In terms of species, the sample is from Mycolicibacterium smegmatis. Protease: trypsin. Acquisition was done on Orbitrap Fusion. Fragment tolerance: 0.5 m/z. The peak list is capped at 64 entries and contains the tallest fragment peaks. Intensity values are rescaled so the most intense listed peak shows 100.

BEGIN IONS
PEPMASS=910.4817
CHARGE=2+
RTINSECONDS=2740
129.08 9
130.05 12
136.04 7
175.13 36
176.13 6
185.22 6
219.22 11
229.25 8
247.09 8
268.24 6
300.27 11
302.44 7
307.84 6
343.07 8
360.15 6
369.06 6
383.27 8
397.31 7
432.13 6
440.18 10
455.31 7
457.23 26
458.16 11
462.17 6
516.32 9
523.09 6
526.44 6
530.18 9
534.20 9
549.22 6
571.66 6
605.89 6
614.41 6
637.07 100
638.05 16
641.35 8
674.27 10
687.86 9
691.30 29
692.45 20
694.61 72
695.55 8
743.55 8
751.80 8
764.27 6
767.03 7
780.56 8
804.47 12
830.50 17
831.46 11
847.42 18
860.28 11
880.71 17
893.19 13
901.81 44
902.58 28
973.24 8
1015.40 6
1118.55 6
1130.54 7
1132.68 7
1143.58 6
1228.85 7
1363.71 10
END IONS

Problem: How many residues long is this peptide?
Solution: Residue count: 16.

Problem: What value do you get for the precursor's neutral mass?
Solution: By the relation M = (m/z − 1.00728) × 2, M is 1818.949 Da.

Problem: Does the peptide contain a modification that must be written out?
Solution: No, nothing to report.

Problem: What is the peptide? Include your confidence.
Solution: VFADDLQALRPHPGQR - very strong

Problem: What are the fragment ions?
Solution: 175.13 y1; 360.15 y3; 457.23 y4; 691.30 y6; 847.42 y7; 516.32 y9^2; 637.07 y11^2; 694.61 y12^2; 751.80 y13^2; 247.09 b2; 860.28 b8; 1363.71 b12; 343.07 y3-NH3; 440.18 y4-NH3; 674.27 y6-NH3; 830.50 y7-NH3; 229.25 b2-H2O; 300.27 b3-H2O; 530.18 b5-H2O; 219.22 a2; 901.81 prec-H2O^2; 831.46 y7-NH3 M+1